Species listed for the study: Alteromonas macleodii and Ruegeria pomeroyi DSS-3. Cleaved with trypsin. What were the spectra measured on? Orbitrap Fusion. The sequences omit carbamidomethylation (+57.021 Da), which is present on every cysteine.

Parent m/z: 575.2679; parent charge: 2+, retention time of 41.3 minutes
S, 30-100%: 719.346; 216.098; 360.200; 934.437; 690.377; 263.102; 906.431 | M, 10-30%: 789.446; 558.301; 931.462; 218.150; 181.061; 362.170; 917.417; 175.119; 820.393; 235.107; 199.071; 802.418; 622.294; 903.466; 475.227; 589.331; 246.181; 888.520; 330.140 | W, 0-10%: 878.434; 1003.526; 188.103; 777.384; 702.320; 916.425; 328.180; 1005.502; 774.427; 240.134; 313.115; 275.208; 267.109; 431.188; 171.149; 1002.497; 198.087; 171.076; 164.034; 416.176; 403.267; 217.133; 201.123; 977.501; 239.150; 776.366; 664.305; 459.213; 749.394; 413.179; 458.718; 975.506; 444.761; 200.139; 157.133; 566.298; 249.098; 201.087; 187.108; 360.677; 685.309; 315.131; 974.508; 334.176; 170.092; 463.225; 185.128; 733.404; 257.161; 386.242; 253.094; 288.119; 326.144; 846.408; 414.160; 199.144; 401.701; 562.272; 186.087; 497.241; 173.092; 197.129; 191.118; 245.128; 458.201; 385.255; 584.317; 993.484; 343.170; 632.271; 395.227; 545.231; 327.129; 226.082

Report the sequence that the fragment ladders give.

The precursor m/z of 575.2679 at charge 2+ translates to a neutral mass of 1148.521 Da.

Stepping through the y ions from the C-terminus, beginning from water plus a proton (19.018):
y1 175.119: +156.101 = R
y3 360.200: +185.081 = possibly A + N, or G + Q
y4 475.227: +115.027 = D
y5 622.294: +147.067 = F
y6 719.346: +97.052 = P
y7 820.393: +101.047 = T
y8 934.437: +114.044 = N
Taking the last y ion from MH+ leaves 215.09 = possibly N + T, or Q + S

Stepping through the b ions from the N-terminus, beginning from a proton (1.007):
b2 216.098: +215.091 = possibly N + T, or Q + S
b3 330.140: +114.042 = N
b4 431.188: +101.048 = T

Sequence with mass gaps: [gap 215.091]NTPFD[gap 185.081]R.

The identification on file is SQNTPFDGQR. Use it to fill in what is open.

- SQ: calculated 215.091, observed 215.091
- GQ: calculated 185.080, observed 185.081
The peptide's calculated mass is 1148.521 Da.

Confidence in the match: 99%
What each peak is:
y(1)	175.119
internal GQ	186.087
a(2)	188.103
b(2)-H2O	198.087
b(2)-NH3	199.071
b(2)	216.098
internal PF-CO	217.133
internal PF	245.128
b(3)-NH3	313.115
b(3)	330.140
y(3)-NH3	343.170
y(3)	360.200
b(4)-H2O	413.179
b(4)-NH3	414.160
b(4)	431.188
y(4)-NH3	458.201
y(8)-H2O^2+	458.718
y(8)-NH3^2+	459.213
y(4)	475.227
y(5)	622.294
y(6)-NH3	702.320
y(6)	719.346
y(7)	820.393
y(8)-H2O	916.425
y(8)-NH3	917.417
y(8)	934.437
Likely co-fragmented peptide: FDVVTGEQKK/2 at m/z 575.81, with b(2) 263.102, y(2) 275.208, b(3) 362.170, y(3) 403.267, y(5) 589.331, y(6) 690.377, y(7) 789.446, y(8) 888.520